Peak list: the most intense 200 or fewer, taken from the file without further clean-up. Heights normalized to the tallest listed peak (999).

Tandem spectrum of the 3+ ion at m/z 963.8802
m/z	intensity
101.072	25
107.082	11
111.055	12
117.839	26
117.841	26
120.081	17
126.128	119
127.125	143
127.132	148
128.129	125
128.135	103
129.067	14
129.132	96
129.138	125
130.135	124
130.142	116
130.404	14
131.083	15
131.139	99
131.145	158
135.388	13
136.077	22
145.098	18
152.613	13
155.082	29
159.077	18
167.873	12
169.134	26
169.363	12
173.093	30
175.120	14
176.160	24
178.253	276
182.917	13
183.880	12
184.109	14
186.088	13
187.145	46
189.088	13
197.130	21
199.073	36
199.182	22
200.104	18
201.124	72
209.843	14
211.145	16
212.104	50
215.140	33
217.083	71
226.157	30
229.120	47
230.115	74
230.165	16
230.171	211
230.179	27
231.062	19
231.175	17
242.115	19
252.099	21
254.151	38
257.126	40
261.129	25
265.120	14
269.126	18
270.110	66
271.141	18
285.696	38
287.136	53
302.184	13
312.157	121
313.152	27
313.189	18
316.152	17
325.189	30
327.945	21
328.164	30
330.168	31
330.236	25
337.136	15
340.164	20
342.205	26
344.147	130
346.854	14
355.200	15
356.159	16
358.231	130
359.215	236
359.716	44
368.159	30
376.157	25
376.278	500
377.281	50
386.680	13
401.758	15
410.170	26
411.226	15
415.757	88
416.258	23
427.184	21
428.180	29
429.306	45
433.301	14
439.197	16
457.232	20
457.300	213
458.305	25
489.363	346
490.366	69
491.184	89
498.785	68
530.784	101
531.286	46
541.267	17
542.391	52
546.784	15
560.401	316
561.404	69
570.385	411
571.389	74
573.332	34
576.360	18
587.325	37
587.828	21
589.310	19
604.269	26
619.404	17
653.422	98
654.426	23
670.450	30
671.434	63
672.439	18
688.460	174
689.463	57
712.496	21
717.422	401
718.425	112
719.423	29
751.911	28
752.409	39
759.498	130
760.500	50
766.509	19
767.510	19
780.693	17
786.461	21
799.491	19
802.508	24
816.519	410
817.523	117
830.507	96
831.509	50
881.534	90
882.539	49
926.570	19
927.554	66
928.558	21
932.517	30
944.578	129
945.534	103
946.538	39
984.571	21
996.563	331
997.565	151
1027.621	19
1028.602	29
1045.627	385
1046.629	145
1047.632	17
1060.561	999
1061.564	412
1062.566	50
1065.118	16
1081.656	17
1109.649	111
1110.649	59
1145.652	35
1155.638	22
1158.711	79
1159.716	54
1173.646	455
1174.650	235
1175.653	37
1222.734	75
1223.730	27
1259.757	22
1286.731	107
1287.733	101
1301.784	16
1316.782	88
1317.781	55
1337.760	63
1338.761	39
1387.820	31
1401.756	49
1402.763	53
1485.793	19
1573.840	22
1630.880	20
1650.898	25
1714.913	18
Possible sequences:
1. [TMT6plex]-QVIM[Oxidation]IDDIIDTAGTITQGAQALK[TMT6plex] [99%]
PTMs: a TMT 6/10/11-plex tag on the N-terminus, oxidation on M4 and a TMT 6/10/11-plex tag on K23; Calculated monoisotopic mass: 2888.5935 Da; Precursor mass error: +8.8 ppm; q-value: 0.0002; From protein: Ribose-phosphate pyrophosphokinase (prs, B8FY56); Order not fixed by the main ion series: none
Interpreted peaks: immonium Q (101.072); reporter ion (126.128); reporter ion (127.125); reporter ion (127.132); reporter ion (128.129); reporter ion (128.135); internal AG (129.067); reporter ion (129.132); reporter ion (129.138); reporter ion (130.135); reporter ion (130.142); internal GT-CO (131.083); reporter ion (131.139); reporter ion (131.145); internal TA-CO (145.098); internal TA-H2O (155.082); internal GT (159.077); internal TA (173.093); internal QG (186.088); internal TI-CO (187.145); internal DT-CO (189.088); internal TI-H2O (197.130); internal DT-H2O (199.073); internal AQ (200.104); internal ID-CO (201.124); internal TQ-H2O (212.104); internal TI (215.140); internal DT (217.083); internal ID (229.120); internal TQ (230.115); whole tag (230.171); internal DD (231.062); whole tag isotope (231.175); internal QGA (257.126); internal IM[Oxidation] (261.129); internal TQG-H2O (269.126); internal AQA (271.141); internal TQG (287.136); internal IDT-H2O (312.157); internal QAL (313.189); internal GAQA (328.164); internal IDT (330.168); a1 (330.236); internal DII (342.205); internal IDD (344.147); b1 (358.231); internal M[Oxidation]ID (376.157); y1 (376.278); y1 isotope (377.281); a2 (429.306); internal IDDI (457.232); b2 (457.300); b2 isotope (458.305); y2 (489.363); y2 isotope (490.366); internal M[Oxidation]IDD (491.184); a3 (542.391); y3 (560.401); y3 isotope (561.404); b3 (570.385); b3 isotope (571.389); b4-CH4SO (653.422); b4-CH4SO isotope (654.426); y4-H2O (670.450); y4-NH3 (671.434); y4-NH3 isotope (672.439); y4 (688.460); y4 isotope (689.463); b4 (717.422); b4 isotope (718.425); b4 2nd isotope (719.423); y5 (759.498); y5 isotope (760.500); b5-CH4SO (766.509); b5-CH4SO isotope (767.510); y6-NH3 (799.491); a5 (802.508); y6 (816.519); y6 isotope (817.523); b5 (830.507); b5 isotope (831.509); b6-CH4SO (881.534); b6-CH4SO isotope (882.539); y7-NH3 (927.554); y7-NH3 isotope (928.558); y7 (944.578); b6 (945.534); b6 isotope (946.538); b7-CH4SO (996.563); b7-CH4SO isotope (997.565); y8-H2O (1027.621); y8-NH3 (1028.602); y8 (1045.627); y8 isotope (1046.629); y8 2nd isotope (1047.632); b7 (1060.561); b7 isotope (1061.564); b7 2nd isotope (1062.566); b8-CH4SO (1109.649); b8-CH4SO isotope (1110.649); a8 (1145.652); b8-H2O (1155.638); y9 (1158.711); y9 isotope (1159.716); b8 (1173.646); b8 isotope (1174.650); b8 2nd isotope (1175.653); b9-CH4SO (1222.734); b9-CH4SO isotope (1223.730); y10 (1259.757); b9 (1286.731); b9 isotope (1287.733); y11 (1316.782); y11 isotope (1317.781); b10-CH4SO (1337.760); b10-CH4SO isotope (1338.761); y12 (1387.820); b10 (1401.756); b10 isotope (1402.763); b11-NH3 (1485.793); b12 (1573.840); b13 (1630.880)

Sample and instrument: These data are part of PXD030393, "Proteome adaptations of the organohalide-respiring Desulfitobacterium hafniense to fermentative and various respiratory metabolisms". In terms of species, the sample is from Desulfitobacterium hafniense DCB-2. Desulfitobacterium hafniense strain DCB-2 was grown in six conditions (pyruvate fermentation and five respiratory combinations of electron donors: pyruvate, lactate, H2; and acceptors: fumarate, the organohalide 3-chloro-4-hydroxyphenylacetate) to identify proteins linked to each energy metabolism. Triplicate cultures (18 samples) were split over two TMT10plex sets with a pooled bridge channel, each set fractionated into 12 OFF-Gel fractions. Recorded for this sample: strain: DCB-2; material: cells; extract: OFF-Gel peptide fraction; fraction: 01. Protease for the digest: trypsin. Fragment spectra were generated by HCD and measured on Orbitrap Fusion Lumos.